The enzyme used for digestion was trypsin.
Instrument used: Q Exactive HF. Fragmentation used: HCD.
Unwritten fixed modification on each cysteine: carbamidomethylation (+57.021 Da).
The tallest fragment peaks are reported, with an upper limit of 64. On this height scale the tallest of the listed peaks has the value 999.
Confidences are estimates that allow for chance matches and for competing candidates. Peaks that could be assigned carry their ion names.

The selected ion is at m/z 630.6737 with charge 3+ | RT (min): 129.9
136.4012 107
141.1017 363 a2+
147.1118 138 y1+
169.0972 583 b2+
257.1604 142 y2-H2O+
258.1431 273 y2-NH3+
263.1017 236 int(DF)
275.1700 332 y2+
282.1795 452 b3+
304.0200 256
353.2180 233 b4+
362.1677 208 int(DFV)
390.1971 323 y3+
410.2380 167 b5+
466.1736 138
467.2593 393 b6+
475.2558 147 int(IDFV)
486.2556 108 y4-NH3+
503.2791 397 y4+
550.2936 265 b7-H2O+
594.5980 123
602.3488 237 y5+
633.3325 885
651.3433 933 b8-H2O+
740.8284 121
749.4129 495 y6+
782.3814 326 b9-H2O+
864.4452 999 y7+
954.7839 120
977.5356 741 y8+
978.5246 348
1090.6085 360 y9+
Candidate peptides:
* (+26.02)-AALAGGTTMIIDFVLDQK - 0.90
Theoretical neutral mass: 1888.9968 Da | Explained intensity: 81% | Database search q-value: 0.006 | Stretches of unproven order: A1-A2, T7-M9